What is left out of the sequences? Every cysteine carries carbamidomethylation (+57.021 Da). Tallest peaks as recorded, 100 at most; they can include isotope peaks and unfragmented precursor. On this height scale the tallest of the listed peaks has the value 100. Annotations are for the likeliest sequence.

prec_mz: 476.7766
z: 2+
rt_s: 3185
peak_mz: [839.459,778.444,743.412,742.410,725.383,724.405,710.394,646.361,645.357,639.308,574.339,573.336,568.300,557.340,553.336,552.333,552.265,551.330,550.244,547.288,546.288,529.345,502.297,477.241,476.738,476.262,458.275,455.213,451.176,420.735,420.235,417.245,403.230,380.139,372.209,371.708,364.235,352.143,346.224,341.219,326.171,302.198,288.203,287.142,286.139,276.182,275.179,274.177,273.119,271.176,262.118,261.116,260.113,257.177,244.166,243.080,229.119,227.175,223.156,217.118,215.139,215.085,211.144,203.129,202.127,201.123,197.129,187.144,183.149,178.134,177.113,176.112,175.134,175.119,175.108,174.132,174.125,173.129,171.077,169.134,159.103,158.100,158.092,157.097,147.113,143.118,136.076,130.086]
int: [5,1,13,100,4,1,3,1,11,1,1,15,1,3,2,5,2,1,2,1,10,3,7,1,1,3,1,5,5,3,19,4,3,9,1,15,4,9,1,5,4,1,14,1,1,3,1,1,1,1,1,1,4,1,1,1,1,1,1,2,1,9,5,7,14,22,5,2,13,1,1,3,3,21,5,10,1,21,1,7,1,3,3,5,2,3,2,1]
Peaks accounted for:
mz,ion
158.092,y1-17
169.134,internal-PV-28
175.119,y1
183.149,a2
197.129,internal-PV
201.123,internal-VE-28
211.144,b2
229.119,internal-VE
271.176,y2-17
288.203,y2
326.171,internal-PVE
371.708,y6(2+)
372.209,y6(2+) iso1
417.245,y3
420.235,y7(2+)
420.735,y7(2+) iso1
455.213,internal-PVEE
546.288,y4
547.288,y4 iso1
552.265,internal-PPVEE
568.300,internal-PVEEI
645.357,y5
646.361,y5 iso1
724.405,y6-18
725.383,y6-17
742.410,y6
743.412,y6 iso1
839.459,y7
Best hit: LPPVEEIR (secure)
PTMs: none
Precursor mass error: -0.3 ppm
Explained intensity: 59%
Backbone bonds with an ion: 7 of 7
Source protein: Uncharacterized protein (KK1_008621, A0A151TQX7)
Taxon: Cajanus cajan
Measured neutral mass: 951.539 Da

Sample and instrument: The analysed material came from Cajanus cajan. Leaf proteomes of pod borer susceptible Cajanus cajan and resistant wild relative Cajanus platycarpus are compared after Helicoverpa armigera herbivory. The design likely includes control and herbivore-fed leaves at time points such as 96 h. Recorded for this sample: material: leaf. Proteins were digested with trypsin. These spectra were measured on Q Exactive HF.